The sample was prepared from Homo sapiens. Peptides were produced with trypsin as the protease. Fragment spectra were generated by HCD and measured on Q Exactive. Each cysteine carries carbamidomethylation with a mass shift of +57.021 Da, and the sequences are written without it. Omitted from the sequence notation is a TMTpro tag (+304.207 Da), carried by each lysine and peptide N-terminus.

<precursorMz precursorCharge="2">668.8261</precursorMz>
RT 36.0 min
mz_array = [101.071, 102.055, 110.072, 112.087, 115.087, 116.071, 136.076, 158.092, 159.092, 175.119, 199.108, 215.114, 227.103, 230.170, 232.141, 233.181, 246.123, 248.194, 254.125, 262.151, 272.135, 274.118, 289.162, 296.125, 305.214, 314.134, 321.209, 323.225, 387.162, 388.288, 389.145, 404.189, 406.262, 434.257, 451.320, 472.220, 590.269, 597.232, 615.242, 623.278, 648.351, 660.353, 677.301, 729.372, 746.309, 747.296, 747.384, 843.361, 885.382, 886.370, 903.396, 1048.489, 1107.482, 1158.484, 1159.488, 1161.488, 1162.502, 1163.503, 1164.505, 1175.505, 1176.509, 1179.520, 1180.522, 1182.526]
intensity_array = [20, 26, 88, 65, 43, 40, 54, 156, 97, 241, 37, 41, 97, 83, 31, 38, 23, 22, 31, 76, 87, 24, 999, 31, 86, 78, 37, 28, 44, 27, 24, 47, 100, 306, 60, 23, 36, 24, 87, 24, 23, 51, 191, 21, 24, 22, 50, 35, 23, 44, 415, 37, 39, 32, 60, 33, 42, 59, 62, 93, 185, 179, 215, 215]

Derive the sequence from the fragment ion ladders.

Precursor neutral mass is 1335.638 Da (m/z 668.8261, charge state 2+).

y-ion series, C-terminus onward, starting at 19.018 (water plus a proton):
y1 175.119: +156.101 = R
y2 232.141: +57.022 = G
y3 289.162: +57.021 = G
y4 404.189: +115.027 = D
y5 590.269: +186.080 = W
y6 677.301: +87.032 = S
y8 903.396: +226.095 = tentatively E + P, order unknown
Mass difference, last y ion to MH+: 433.25 = E with the terminal +304.21

b series (read from the N-terminus; start 1.007, a proton):
b1 434.257: +433.250 = E with the terminal +304.21
b3 660.353: +226.096 = tentatively E + P, order unknown
b4 747.384: +87.031 = S
b6 1048.489: +301.105 = tentatively D + W, order unknown
Taking water and the last b ion from MH+ leaves 270.15 = tentatively N + R, order unknown

Sequence with mass gaps: E<226.096>SWDGGR.

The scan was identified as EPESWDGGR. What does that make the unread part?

226.096 Da is PE, whose residues add up to 226.095.
Calculated mass 1335.638 Da; observed 1335.638 Da.

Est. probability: 99%
Fragment matches: 289.162 y3; 903.396 y8; 434.257 b1; 175.119 y1; 677.301 y6; 158.092 y1-NH3; 406.262 a1; 159.092 W immonium; 227.103 internal PE; 272.135 y3-NH3; 615.242 internal PESWD; 305.214 cleaved tag; 314.134 internal PES; 112.087 R-NH3 immonium; 660.353 b3; 747.384 b4; 404.189 y4; 387.162 y4-NH3; 886.370 y8-NH3; 215.114 y2-NH3; 199.108 internal PE-CO; 1048.489 b6; 590.269 y5; 296.125 internal PES-H2O; 232.141 y2; 102.055 E immonium; 274.118 internal SW; 389.145 internal SWD; 885.382 y8-H2O; 246.123 internal SW-CO; 729.372 b4-H2O